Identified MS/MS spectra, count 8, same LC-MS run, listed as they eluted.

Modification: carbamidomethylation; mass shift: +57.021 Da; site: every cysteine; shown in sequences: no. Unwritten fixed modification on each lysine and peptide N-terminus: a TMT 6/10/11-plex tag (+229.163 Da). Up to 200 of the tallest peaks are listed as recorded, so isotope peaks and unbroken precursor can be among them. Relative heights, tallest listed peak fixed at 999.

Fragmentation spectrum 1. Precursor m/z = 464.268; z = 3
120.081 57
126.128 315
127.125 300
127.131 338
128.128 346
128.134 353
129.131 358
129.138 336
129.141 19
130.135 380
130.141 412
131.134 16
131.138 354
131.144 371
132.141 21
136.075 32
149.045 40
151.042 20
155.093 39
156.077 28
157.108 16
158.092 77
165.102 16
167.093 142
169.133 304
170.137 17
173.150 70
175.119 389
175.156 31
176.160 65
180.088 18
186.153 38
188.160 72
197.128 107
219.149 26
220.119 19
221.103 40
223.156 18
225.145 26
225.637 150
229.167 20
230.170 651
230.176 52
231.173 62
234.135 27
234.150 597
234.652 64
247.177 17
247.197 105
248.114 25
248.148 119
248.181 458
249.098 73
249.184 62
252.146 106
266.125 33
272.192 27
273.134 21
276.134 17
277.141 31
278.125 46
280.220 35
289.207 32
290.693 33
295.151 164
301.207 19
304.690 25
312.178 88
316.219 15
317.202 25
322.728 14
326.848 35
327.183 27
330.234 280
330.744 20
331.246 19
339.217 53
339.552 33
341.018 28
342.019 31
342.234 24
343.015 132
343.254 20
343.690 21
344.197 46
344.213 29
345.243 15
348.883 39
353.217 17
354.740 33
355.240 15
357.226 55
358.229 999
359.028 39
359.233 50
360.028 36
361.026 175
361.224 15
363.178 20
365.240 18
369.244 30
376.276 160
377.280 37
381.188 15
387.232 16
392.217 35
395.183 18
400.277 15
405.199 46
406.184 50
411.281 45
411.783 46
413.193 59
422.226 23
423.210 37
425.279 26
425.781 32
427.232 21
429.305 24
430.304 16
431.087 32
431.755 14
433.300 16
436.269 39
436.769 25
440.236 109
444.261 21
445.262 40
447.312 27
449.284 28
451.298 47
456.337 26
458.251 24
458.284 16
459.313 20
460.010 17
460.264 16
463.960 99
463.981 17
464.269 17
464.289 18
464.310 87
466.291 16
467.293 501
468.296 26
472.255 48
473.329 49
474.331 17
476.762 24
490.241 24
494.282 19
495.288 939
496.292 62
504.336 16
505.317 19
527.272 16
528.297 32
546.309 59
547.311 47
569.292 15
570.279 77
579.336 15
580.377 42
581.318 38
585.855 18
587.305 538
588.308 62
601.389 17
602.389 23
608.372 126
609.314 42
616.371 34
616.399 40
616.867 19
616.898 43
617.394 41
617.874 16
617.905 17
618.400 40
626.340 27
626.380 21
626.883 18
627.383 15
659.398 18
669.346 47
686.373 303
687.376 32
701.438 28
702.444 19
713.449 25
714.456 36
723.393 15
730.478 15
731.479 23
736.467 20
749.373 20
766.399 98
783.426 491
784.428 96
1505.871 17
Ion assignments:
358.229,b1
495.288,b2
230.170,intact tag
587.305,y4
467.293,a2
783.426,y6
130.141,reporter
175.119,y1
130.135,reporter
131.144,reporter
129.131,reporter
131.138,reporter
128.134,reporter
128.128,reporter
127.131,reporter
129.138,reporter
126.128,reporter
169.133,internal-PV-CO
686.373,y5
127.125,reporter
330.234,a1
295.151,y2-NH3
608.372,b3
248.148,b2++
440.236,y3
197.128,internal-PV
766.399,y6-NH3
784.428,y6 iso1
312.178,y2
570.279,y4-NH3
158.092,y1-NH3
231.173,intact tag iso1
588.308,y4 iso1
496.292,b2 iso1
413.193,internal-FQH
120.081,F immonium
359.233,b1 iso1
472.255,internal-PVFQ
669.346,y5-NH3
344.197,internal-PVF
580.377,a3
609.314,internal-PVFQH
423.210,y3-NH3
392.217,y6++
266.125,internal-QH
687.376,y5 iso1
344.213,b4-H2O++
468.296,a2 iso1
304.690,b3++
422.226,y3-H2O
343.690,y5++
132.141,reporter iso1
129.141,reporter
276.134,internal-FQ
170.137,internal-PV-CO iso1
353.217,b4++
464.269,precursor+++
157.108,y1-H2O
131.134,reporter
569.292,y4-H2O
Ranked matches:
1) QHLPVFQHR, confident
Backbone bonds with an ion: 8 of 8
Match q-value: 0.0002
Order not fixed by the main ion series: none

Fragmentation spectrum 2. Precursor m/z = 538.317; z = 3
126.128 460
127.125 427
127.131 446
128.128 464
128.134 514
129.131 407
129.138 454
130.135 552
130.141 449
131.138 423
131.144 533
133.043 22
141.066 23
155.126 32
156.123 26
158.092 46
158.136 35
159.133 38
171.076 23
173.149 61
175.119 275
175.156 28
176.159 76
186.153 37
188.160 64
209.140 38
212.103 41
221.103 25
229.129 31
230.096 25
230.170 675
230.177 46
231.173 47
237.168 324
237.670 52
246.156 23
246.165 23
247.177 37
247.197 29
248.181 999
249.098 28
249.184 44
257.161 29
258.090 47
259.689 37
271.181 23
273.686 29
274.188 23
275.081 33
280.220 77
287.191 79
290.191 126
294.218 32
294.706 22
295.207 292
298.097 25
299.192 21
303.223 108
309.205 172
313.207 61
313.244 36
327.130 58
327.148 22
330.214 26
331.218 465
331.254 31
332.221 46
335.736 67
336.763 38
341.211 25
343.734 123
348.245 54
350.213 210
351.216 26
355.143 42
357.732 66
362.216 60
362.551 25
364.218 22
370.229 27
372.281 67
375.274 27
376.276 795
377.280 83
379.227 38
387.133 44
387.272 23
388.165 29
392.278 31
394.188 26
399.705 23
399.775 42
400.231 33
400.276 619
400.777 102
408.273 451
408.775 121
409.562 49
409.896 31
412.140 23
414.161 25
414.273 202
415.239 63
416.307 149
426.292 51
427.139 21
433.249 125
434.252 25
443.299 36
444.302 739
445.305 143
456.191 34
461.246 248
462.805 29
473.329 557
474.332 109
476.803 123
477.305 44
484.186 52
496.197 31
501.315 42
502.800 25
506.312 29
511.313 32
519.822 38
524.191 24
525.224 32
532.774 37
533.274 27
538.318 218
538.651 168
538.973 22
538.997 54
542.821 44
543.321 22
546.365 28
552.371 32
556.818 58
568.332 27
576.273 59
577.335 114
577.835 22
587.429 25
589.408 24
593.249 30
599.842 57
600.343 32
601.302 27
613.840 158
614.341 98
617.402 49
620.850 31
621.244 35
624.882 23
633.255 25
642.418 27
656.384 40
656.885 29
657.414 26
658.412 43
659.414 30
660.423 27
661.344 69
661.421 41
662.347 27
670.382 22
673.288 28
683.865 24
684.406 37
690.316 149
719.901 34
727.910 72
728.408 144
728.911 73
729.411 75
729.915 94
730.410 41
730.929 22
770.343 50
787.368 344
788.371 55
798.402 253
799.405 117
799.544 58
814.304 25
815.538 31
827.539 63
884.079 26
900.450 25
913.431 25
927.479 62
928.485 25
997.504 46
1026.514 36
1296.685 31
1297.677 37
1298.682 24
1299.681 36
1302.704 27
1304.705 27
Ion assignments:
230.170,intact tag
130.135,reporter
131.144,reporter
128.134,reporter
128.128,reporter
126.128,reporter
129.138,reporter
408.273,b3++
130.141,reporter
127.131,reporter
127.125,reporter
131.138,reporter
129.131,reporter
175.119,y1
798.402,y6
538.318,precursor+++
538.651,precursor+++ iso1
613.840,b6++
476.803,b4++
408.775,b3++ iso1
799.405,y6 iso1
614.341,b6++ iso1
661.344,y5
556.818,b5++
231.173,intact tag iso1
158.092,y1-NH3
477.305,b4++ iso1
501.315,y4
1026.514,y8
294.218,b1++
815.538,b3
257.161,y2-NH3
662.347,y5 iso1
913.431,y7
587.429,b1
387.272,y3
399.705,y6++
670.382,b7++
133.043,C(cam) immonium
Ranked matches:
1) KLDHCNIVR, fairly confident
Backbone bonds with an ion: 8 of 8
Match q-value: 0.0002
Order not fixed by the main ion series: none

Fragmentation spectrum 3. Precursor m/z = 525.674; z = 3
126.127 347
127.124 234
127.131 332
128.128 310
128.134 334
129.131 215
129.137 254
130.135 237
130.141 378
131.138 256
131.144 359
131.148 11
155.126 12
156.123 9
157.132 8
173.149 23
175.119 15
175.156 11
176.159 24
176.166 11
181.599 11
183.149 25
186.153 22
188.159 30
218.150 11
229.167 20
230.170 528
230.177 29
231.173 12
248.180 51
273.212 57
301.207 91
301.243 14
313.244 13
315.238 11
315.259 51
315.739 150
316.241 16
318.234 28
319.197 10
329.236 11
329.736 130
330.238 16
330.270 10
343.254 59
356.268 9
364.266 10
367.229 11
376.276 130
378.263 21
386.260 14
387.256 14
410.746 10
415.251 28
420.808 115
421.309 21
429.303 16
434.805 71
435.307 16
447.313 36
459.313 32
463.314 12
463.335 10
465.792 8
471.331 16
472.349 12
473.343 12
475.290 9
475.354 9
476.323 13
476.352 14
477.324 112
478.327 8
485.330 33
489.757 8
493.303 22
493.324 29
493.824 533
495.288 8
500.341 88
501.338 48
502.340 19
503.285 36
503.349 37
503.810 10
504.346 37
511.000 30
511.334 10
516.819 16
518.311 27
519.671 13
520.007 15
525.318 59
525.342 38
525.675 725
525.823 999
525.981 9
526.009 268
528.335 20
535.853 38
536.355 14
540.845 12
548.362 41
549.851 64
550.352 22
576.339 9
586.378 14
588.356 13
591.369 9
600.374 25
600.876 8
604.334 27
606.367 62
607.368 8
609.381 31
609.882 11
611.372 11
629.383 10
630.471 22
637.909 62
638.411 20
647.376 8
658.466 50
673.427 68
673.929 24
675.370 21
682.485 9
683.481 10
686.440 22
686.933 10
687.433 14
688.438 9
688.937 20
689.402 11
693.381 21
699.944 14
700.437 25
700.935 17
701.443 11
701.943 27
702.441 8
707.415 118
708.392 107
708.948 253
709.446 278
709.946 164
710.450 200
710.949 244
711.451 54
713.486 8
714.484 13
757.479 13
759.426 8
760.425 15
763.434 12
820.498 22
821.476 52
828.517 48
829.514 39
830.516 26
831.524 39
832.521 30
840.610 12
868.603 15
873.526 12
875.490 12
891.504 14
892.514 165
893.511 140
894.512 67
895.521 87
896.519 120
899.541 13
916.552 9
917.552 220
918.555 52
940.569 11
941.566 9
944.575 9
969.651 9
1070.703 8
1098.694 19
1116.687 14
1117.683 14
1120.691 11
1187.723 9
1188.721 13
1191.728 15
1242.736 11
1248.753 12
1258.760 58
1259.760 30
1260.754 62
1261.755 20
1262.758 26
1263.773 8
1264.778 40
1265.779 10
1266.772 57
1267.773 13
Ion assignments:
525.675,precursor+++
230.170,intact tag
130.141,reporter
131.144,reporter
126.127,reporter
128.134,reporter
127.131,reporter
128.128,reporter
526.009,precursor+++ iso1
131.138,reporter
129.137,reporter
130.135,reporter
127.124,reporter
917.552,y6
129.131,reporter
329.736,b2++
376.276,y1
707.415,y4
477.324,y2
301.207,b1
434.805,b4++
549.851,b6++
606.367,y3
637.909,y7++
273.212,a1
918.555,y6 iso1
658.466,b2
485.330,b5++
459.313,y2-H2O
600.374,b7++
550.352,b6++ iso1
820.498,y5
630.471,a2
378.263,b3++
638.411,y7++ iso1
1098.694,b6
435.307,b4++ iso1
330.238,b2++ iso1
868.603,b4
520.007,precursor-H2O+++ iso1
519.671,precursor-H2O+++
899.541,y6-H2O
476.323,b5-H2O++
588.356,y3-H2O
540.845,b6-H2O++
840.610,a4
231.173,intact tag iso1
131.148,reporter
689.402,y4-H2O
969.651,b5
591.369,b7-H2O++
600.876,b7++ iso1
607.368,y3 iso1
1070.703,a6
478.327,y2 iso1
Ranked matches:
1) AKPITETK, confident
Backbone bonds with an ion: 7 of 7
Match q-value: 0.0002
Order not fixed by the main ion series: none

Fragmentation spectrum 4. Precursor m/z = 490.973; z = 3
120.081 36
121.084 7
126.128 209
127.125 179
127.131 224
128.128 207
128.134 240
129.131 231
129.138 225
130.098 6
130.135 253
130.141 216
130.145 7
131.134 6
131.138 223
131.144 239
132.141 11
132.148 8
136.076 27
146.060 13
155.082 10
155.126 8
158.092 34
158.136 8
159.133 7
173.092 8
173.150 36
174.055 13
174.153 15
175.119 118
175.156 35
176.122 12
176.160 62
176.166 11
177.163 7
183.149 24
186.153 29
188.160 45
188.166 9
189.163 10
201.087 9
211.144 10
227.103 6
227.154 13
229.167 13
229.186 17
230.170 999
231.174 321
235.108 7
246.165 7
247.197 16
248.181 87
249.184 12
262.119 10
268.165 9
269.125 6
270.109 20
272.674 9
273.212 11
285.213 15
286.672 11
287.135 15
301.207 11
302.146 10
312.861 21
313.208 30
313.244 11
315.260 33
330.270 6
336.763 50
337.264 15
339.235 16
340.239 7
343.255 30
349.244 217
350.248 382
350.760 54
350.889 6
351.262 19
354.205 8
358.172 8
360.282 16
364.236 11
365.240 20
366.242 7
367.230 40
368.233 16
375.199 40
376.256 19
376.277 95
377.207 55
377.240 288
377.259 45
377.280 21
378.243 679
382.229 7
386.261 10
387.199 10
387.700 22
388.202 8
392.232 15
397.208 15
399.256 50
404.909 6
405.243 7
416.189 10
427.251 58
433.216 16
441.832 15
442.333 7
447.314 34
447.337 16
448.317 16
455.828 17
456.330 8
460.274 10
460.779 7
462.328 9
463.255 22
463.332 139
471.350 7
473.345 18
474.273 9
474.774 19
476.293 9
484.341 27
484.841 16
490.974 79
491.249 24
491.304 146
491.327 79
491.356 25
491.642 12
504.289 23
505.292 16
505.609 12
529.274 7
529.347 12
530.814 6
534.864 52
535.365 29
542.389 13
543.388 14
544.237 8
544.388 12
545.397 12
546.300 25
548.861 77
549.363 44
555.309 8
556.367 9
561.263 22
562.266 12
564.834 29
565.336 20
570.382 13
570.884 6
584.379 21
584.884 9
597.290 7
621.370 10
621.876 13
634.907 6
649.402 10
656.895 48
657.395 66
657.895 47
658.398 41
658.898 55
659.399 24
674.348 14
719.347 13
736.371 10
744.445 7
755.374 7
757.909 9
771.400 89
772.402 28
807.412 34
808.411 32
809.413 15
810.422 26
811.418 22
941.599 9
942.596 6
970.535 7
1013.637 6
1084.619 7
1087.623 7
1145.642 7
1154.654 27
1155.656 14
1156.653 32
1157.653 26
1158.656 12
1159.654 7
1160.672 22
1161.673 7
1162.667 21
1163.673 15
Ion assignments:
230.170,intact tag
231.174,intact tag iso1
130.135,reporter
128.134,reporter
131.144,reporter
129.131,reporter
129.138,reporter
127.131,reporter
131.138,reporter
130.141,reporter
126.128,reporter
128.128,reporter
127.125,reporter
175.119,y1
771.400,y7
490.974,precursor+++
548.861,b6++
350.760,b2++
549.363,b6++ iso1
375.199,y3
447.314,b4-NH3++
158.092,y1-NH3
315.260,a1
343.255,b1
564.834,y8++
772.402,y7 iso1
484.341,b5++
561.263,y5
584.379,b7++
565.336,y8++ iso1
351.262,b2++ iso1
455.828,b4++
484.841,b5++ iso1
287.135,y2-NH3
674.348,y6
562.266,y5 iso1
176.122,y1 iso1
132.141,reporter iso1
584.884,b7++ iso1
358.172,y3-NH3
544.237,y5-NH3
456.330,b4++ iso1
132.148,reporter iso1
130.145,reporter
131.134,reporter
Ranked matches:
1) LKPLGEAER, fairly confident
Backbone bonds with an ion: 8 of 8
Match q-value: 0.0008
Order not fixed by the main ion series: none

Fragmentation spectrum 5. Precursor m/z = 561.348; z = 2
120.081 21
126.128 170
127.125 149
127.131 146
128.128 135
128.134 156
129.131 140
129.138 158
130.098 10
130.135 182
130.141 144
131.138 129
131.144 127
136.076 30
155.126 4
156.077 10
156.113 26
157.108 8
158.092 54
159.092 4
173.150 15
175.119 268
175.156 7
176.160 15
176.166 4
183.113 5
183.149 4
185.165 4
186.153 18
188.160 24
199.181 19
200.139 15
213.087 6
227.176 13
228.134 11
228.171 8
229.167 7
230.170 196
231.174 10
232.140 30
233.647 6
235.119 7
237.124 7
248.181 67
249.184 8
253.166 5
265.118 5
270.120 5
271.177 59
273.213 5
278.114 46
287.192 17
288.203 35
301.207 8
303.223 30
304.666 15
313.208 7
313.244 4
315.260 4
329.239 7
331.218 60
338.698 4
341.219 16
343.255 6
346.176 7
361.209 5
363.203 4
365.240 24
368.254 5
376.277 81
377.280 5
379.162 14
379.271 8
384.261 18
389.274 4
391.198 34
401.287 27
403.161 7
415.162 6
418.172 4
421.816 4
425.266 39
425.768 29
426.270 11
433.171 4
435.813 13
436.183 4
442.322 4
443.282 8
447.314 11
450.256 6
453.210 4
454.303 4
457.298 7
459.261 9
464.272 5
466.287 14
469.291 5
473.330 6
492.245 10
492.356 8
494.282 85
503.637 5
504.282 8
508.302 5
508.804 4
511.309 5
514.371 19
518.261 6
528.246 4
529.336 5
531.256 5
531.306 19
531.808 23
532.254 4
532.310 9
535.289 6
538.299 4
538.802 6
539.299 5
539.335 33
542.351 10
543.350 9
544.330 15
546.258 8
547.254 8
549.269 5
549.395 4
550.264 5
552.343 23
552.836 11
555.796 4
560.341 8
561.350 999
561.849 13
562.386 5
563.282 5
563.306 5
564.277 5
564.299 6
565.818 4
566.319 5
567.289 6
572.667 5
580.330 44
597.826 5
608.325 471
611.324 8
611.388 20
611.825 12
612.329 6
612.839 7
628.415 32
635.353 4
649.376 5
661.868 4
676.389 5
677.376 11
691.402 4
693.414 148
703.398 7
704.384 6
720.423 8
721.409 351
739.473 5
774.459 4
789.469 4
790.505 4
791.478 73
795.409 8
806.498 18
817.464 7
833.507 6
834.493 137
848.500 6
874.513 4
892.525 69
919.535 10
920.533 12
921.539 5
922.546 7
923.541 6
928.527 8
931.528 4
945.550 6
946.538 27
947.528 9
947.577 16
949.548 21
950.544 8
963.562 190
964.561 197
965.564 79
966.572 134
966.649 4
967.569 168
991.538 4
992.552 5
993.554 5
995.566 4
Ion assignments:
561.350,precursor++
608.325,b3
721.409,b4
175.119,y1
230.170,intact tag
130.135,reporter
126.128,reporter
129.138,reporter
128.134,reporter
127.125,reporter
693.414,a4
127.131,reporter
130.141,reporter
129.131,reporter
834.493,b5
128.128,reporter
131.138,reporter
131.144,reporter
494.282,b2
791.478,y6
331.218,b1
271.177,y2-NH3
158.092,y1-NH3
278.114,internal-YN
580.330,a3
288.203,y2
391.198,internal-YNI
628.415,y5
136.076,Y immonium
303.223,a1
401.287,y3
552.343,precursor-H2O++
611.388,y5-NH3
199.181,internal-II-CO
514.371,y4
384.261,y3-NH3
806.498,a5
341.219,internal-NII
947.577,b6
200.139,internal-NI-CO
466.287,a2
561.849,precursor++ iso1
227.176,internal-II
552.836,precursor-NH3++
228.134,internal-NI
231.174,intact tag iso1
504.282,internal-YNII
157.108,y1-H2O
817.464,b5-NH3
703.398,b4-H2O
704.384,b4-NH3
454.303,internal-NIIL
Ranked matches:
1) TYNIILR, fairly confident
2) TYNLIIR, doubtful
Backbone bonds with an ion: 6 of 6
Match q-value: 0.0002
Order not fixed by the main ion series: none

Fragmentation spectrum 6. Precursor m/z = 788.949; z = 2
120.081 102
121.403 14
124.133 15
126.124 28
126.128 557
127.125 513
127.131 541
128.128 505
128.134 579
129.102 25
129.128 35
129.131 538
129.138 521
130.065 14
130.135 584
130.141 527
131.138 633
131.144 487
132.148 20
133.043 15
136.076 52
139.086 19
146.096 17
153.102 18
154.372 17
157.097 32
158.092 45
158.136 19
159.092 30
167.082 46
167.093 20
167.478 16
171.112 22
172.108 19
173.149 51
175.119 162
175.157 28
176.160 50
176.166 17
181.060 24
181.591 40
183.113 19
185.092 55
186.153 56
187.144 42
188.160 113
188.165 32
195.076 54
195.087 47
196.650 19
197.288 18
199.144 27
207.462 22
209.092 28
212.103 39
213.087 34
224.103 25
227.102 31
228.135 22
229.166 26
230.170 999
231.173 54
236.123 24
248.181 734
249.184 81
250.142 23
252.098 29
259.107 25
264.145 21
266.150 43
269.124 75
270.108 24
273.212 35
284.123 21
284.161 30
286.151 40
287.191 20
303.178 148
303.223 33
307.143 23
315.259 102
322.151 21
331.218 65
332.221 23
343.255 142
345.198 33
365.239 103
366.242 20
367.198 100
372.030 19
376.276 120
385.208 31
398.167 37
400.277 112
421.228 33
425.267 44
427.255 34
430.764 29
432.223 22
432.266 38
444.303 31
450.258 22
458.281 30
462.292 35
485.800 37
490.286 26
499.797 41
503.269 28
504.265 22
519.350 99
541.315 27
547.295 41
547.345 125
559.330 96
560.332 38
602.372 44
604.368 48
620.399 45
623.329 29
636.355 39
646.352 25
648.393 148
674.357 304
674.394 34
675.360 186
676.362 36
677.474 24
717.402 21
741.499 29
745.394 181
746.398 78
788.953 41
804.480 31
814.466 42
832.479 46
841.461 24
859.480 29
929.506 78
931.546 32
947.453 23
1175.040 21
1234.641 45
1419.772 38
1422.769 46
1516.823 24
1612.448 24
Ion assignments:
230.170,intact tag
131.138,reporter
130.135,reporter
128.134,reporter
126.128,reporter
127.131,reporter
129.131,reporter
130.141,reporter
129.138,reporter
127.125,reporter
128.128,reporter
131.144,reporter
175.119,y1
303.178,y2
648.393,b4
343.255,b1
547.345,b3
400.277,b2
315.259,a1
120.081,F immonium
519.350,a3
929.506,y8
231.173,intact tag iso1
832.479,b6
1234.641,y11
620.399,a4
158.092,y1-NH3
266.150,internal-PSV-H2O
814.466,b6-H2O
788.953,precursor++
286.151,y2-NH3
129.128,reporter
931.546,b7
804.480,a6
385.208,internal-TPSV
284.161,internal-PSV
126.124,reporter
646.352,y5
432.223,y3
132.148,reporter iso1
Ranked matches:
1) LGFTPSVTIEQR, confident
Backbone bonds with an ion: 9 of 11
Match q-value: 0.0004
Order not fixed by the main ion series: P5-S6, T8-I9

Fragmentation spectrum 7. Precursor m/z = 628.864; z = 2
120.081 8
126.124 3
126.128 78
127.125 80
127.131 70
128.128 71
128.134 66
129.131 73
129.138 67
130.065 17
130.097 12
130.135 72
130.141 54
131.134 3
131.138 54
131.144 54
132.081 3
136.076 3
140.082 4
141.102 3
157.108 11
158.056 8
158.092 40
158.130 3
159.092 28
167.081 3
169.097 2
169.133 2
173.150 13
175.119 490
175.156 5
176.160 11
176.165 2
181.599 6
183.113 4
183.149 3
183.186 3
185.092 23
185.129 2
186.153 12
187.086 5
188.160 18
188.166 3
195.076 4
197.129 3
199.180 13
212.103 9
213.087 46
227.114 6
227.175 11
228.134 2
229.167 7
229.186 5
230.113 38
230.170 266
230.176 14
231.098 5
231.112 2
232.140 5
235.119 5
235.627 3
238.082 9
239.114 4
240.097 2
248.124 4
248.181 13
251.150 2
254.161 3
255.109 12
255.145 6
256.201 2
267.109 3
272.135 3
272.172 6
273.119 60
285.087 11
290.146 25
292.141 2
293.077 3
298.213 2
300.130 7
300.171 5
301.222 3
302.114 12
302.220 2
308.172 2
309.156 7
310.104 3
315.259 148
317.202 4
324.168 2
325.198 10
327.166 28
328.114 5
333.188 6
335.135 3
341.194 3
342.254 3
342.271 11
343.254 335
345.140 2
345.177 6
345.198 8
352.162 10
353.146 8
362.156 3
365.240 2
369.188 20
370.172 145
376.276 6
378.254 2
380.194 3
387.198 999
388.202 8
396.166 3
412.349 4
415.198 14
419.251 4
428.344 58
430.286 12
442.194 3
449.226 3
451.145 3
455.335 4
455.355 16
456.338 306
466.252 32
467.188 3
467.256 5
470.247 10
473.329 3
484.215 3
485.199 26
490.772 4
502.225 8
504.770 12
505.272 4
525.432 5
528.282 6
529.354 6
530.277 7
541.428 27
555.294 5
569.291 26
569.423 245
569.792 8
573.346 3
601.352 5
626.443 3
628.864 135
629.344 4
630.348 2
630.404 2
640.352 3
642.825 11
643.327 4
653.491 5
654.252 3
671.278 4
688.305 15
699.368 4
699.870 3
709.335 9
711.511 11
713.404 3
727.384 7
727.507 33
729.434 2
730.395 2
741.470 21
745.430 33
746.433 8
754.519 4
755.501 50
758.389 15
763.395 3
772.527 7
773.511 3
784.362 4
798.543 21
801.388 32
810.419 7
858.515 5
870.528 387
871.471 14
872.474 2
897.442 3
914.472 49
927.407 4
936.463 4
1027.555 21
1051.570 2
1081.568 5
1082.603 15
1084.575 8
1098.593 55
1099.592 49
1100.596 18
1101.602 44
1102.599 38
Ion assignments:
387.198,y3
175.119,y1
870.528,b5
343.254,b1
456.338,b2
230.170,intact tag
569.423,b3
315.259,a1
370.172,y3-NH3
628.864,precursor++
127.125,reporter
126.128,reporter
129.131,reporter
130.135,reporter
128.128,reporter
127.131,reporter
129.138,reporter
128.134,reporter
273.119,y2-NH3
428.344,a2
130.141,reporter
131.144,reporter
131.138,reporter
755.501,b4
914.472,y7
213.087,internal-DP
158.092,y1-NH3
727.507,a4
801.388,y6
159.092,W immonium
541.428,a3
485.199,y4-NH3
290.146,y2
185.092,internal-DP-CO
369.188,y3-H2O
1082.603,b7
688.305,y5
415.198,internal-LWD
199.180,internal-IL-CO
302.114,internal-WD
157.108,y1-H2O
227.175,internal-IL
502.225,y4
388.202,y3 iso1
528.282,internal-ILWD
328.114,internal-DPD
300.171,internal-LW
671.278,y5-NH3
784.362,y6-NH3
272.135,y2-H2O
449.226,y7-NH3++
126.124,reporter
484.215,y4-H2O
131.134,reporter
897.442,y7-NH3
Ranked matches:
1) LILWDPDR, confident
Backbone bonds with an ion: 7 of 7
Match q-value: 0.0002
Order not fixed by the main ion series: none
Apparently also in the isolation window: SIVTDLVSQMDPHGR/3 at m/z 628.67, with y2 232.140, b2 430.286, y4 466.252, b3 529.354, b4 630.404, b5 745.430, b6 858.515, y8 927.407

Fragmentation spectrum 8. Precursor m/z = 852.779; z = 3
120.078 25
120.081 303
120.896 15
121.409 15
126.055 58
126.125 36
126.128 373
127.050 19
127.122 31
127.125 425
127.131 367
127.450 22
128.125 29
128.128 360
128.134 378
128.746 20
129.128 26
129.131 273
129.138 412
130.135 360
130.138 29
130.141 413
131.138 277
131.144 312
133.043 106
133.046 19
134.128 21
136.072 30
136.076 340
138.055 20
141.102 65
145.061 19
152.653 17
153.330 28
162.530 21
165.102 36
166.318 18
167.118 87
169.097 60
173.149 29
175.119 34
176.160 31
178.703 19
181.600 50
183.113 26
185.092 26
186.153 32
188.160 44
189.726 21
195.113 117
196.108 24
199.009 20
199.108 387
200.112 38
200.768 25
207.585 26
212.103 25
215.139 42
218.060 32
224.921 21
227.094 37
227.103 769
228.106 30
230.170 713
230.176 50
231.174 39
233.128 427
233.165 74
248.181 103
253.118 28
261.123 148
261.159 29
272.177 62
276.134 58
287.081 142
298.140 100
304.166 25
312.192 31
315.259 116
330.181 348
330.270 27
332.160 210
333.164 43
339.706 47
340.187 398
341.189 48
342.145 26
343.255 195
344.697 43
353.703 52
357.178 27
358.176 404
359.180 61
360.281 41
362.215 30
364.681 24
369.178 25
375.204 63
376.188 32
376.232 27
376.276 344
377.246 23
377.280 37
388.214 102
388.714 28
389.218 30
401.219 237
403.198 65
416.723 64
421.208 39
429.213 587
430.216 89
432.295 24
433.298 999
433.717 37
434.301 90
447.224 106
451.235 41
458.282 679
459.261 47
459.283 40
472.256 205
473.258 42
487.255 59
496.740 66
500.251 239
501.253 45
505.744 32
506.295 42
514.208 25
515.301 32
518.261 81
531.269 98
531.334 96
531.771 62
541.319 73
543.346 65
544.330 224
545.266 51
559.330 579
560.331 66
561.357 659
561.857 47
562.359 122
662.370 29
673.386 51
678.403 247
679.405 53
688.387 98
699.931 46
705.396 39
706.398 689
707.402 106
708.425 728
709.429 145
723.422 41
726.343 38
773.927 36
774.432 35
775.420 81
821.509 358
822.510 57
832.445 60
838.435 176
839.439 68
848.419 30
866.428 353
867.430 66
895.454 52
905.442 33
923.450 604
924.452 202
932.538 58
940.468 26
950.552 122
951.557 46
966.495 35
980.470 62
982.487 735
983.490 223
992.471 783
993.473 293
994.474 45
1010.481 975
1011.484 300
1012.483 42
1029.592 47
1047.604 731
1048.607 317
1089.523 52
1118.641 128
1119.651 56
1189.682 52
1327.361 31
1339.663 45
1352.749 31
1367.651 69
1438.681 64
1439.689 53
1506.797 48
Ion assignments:
433.298,y2
1010.481,b7
992.471,b7-H2O
227.103,internal-PE
982.487,a7
1047.604,y7
708.425,y4
230.170,intact tag
706.398,b4
458.282,b2
561.357,y3
923.450,b6
429.213,internal-PPYA
559.330,b3
233.128,internal-PY-CO
127.125,reporter
130.141,reporter
129.138,reporter
358.176,internal-PPY
340.187,internal-PEL
199.108,internal-PE-CO
128.134,reporter
126.128,reporter
127.131,reporter
130.135,reporter
128.128,reporter
821.509,y5
866.428,b5
376.276,y1
136.076,Y immonium
1048.607,y7 iso1
131.144,reporter
120.081,F immonium
1011.484,b7 iso1
993.473,b7-H2O iso1
131.138,reporter
129.131,reporter
678.403,a4
500.251,internal-PPYAA
544.330,y3-NH3
983.490,a7 iso1
332.160,internal-PYA
924.452,b6 iso1
343.255,b1
838.435,a5
261.123,internal-PY
709.429,y4 iso1
1118.641,y8
562.359,y3 iso1
950.552,y6
195.113,internal-PP
315.259,a1
707.402,b4 iso1
133.043,C(cam) immonium
298.140,internal-APE
688.387,b4-H2O
531.334,a3
434.301,y2 iso1
430.216,internal-PPYA iso1
167.118,internal-PP-CO
518.261,internal-ELFQ
233.165,internal-LF-CO
541.319,b3-H2O
1367.651,b10
839.439,a5 iso1
560.331,b3 iso1
867.430,b5 iso1
543.346,y3-H2O
403.198,internal-PYAA
141.102,internal-AP-CO
1438.681,b11
359.180,internal-PPY iso1
169.097,internal-AP
487.255,internal-PELF
932.538,y6-H2O
276.134,internal-FQ
822.510,y5 iso1
1119.651,y8 iso1
1439.689,b11 iso1
679.405,a4 iso1
1189.682,y9
1089.523,b8-H2O
895.454,a6
341.189,internal-PEL iso1
1029.592,y7-H2O
951.557,y6 iso1
994.474,b7-H2O iso2
501.253,internal-PPYAA iso1
1339.663,a10
333.164,internal-PYA iso1
1012.483,b7 iso2
459.283,b2 iso1
231.174,intact tag iso1
200.112,internal-PE-CO iso1
377.280,y1 iso1
773.927,y12++
126.125,reporter
774.432,y12++ iso1
905.442,b6-H2O
515.301,y7-H2O++
218.060,internal-CG
1352.749,y10
127.122,reporter
228.106,internal-PE iso1
848.419,b5-H2O
389.218,internal-LFQ
130.138,reporter
128.125,reporter
261.159,internal-LF
185.092,internal-SP
129.128,reporter
369.178,internal-AAPE
127.050,internal-GS-H2O
145.061,internal-GS
Ranked matches:
1) LDTFCGSPPYAAPELFQGK, confident
Backbone bonds with an ion: 17 of 18
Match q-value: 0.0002
Order not fixed by the main ion series: none

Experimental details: Sample from Rattus norvegicus. Experimental condition: material: whole brain. Digestion protease: trypsin. Note that the data were acquired on Orbitrap Fusion with HCD fragmentation.